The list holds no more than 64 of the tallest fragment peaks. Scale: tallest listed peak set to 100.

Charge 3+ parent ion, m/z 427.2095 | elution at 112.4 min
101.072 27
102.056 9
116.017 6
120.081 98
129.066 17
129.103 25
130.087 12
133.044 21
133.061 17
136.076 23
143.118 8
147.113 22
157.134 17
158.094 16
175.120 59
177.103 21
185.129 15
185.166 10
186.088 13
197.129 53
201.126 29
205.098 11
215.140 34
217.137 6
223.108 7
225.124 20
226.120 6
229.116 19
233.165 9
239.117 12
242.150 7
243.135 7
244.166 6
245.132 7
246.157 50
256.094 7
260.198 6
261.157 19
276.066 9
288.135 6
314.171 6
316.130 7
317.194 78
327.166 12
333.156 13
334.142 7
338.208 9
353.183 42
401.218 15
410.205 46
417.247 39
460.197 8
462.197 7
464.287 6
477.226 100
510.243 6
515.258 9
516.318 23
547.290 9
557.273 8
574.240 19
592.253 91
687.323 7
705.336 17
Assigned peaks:
175.120,y1 +R
246.157,y2 +A
317.194,y3 +A
477.226,y4 +C(+57.02)
239.117,y4++
592.253,y5 +D
705.336,y6 +L
243.135,b2 +EI
158.094,y1-NH3
460.197,y4-NH3
574.240,y5-H2O
687.323,y6-H2O
510.243,y9-H2O++
225.124,b2-H2O
353.183,b3-H2O
410.205,b4-H2O
557.273,b5-H2O
102.056,a1
215.140,a2
177.103,int(GF-CO)
186.088,int(QG)
205.098,int(GF)
242.150,int(IQ)
276.066,int(DC(+57.02))
333.156,int(QGF)
101.072,immonium Q
120.081,immonium F
133.044,immonium C(cam)
Top hit: EIQGFLDC(+57.02)AAR (99%)
Intensity explained: 63% | Protein match: Small ribosomal subunit protein mS37 (CHCHD1, Q96BP2) | Location: 69-79 | Organism: Homo sapiens | Stretches of unproven order: E1-I2, Q3-F5

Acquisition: The sample was prepared from Homo sapiens. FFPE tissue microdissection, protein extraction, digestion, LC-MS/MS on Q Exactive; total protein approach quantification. The sample: material: colorectal tissue, microdissected cells (FFPE); clinical group: adenoma. Peptides were produced with trypsin as the protease. Peptides were fragmented with HCD.